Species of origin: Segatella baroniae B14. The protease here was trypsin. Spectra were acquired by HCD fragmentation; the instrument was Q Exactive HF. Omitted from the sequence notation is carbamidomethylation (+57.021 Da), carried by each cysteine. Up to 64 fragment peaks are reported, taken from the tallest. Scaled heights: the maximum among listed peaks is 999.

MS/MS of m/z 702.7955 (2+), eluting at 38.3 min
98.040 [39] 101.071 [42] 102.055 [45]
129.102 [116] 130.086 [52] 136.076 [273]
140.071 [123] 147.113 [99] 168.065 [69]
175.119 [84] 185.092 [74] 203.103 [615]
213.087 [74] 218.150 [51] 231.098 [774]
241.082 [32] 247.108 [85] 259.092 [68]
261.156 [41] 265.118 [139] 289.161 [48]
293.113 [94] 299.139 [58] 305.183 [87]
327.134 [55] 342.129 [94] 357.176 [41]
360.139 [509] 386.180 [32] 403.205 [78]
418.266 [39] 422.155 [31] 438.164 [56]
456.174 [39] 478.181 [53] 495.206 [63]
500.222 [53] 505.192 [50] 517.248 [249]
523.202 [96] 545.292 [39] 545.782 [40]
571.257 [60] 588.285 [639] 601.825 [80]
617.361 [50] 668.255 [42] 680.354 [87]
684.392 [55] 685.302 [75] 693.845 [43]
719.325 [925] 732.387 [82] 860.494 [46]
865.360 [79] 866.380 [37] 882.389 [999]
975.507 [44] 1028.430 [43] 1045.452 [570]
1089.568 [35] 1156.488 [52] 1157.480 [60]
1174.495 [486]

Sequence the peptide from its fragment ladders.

In neutral form, the 2+ precursor at m/z 702.7955 has a mass of 1403.576 Da.

y ions read from the C-terminal end; the starting point is water plus a proton (19.018):
y1 175.119: +156.101 = R
y2 289.161: +114.042 = N
y3 403.205: +114.044 = N
y4 517.248: +114.043 = N
y5 588.285: +71.037 = A
y6 719.325: +131.040 = M
y7 882.389: +163.064 = Y
y8 1045.452: +163.063 = Y
y9 1174.495: +129.043 = E
MH+ minus the last y ion: 230.09 = a gap consistent with E + T

The b ions, taken from the N-terminus, build up from a proton (1.007):
b2 231.098: +230.091 = a gap consistent with E + T, or M + V
b3 360.139: +129.041 = E
b4 523.202: +163.063 = Y

These steps get as far as {230.091}EYYMANNNR, leaving the gaps open.

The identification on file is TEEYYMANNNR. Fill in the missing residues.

TE accounts for the 230.091 gap (calc. 230.090).
Total: 1403.578 Da calculated, 1403.576 Da from the precursor.

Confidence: 99%
Fragment assignments: Imm-E at 102.055, Imm-Y at 136.076, y1+ at 175.119, a2+ at 203.103, b2-H2O+ at 213.087, b2+ at 231.098, internal EE-H2O at 241.082, internal EE at 259.092, internal EY-CO at 265.118, y2+ at 289.161, internal EY at 293.113, internal YY-CO at 299.139, internal YY at 327.134, b3-H2O+ at 342.129, b3+ at 360.139, y3-NH3+ at 386.180, y3+ at 403.205, internal EEY at 422.155, internal EYY-H2O at 438.164, internal EYY at 456.174, a4+ at 495.206, y4-NH3+ at 500.222, b4-H2O+ at 505.192, y4+ at 517.248, b4+ at 523.202, y5-NH3+ at 571.257, y5+ at 588.285, b5-H2O+ at 668.255, y6+ at 719.325, y7-NH3+ at 865.360, y7+ at 882.389, y8-NH3+ at 1028.430, y8+ at 1045.452, y9-H2O+ at 1156.488, y9+ at 1174.495